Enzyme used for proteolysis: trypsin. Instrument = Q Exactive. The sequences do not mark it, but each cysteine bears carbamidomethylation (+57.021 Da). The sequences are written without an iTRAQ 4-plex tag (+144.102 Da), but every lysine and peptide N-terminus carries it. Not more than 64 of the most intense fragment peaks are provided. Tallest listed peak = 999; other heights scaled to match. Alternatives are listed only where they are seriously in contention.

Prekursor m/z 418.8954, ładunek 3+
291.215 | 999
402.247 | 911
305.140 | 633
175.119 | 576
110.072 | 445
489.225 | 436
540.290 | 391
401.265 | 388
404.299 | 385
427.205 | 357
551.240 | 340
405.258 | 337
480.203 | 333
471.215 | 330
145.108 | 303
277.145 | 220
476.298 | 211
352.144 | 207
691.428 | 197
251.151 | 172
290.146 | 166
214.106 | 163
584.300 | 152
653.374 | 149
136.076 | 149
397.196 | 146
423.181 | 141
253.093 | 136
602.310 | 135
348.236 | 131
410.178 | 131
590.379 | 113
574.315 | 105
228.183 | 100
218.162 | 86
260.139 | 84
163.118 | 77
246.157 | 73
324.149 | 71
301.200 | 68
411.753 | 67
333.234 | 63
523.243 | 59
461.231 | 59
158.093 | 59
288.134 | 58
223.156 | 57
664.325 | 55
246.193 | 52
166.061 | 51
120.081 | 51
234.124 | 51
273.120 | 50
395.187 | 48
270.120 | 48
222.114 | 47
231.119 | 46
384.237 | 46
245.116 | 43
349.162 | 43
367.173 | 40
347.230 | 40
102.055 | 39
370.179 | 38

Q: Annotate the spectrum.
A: 175.119 [y1 +R]; 290.146 [y2 +D]; 427.205 [y3 +H]; 214.106 [y3++]; 540.290 [y4 +L]; 653.374 [y5 +I]; 305.140 [b1 +C]; 489.225 [b3 +PS]; 602.310 [b4 +I]; 158.093 [y1-NH3]; 273.120 [y2-NH3]; 410.178 [y3-NH3]; 471.215 [b3-H2O]; 584.300 [b4-H2O]; 277.145 [a1]; 461.231 [a3]; 574.315 [a4]; 110.072 [immonium H]; 145.108 [cleaved tag]

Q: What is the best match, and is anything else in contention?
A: {"CPSIILHDR": 0.99}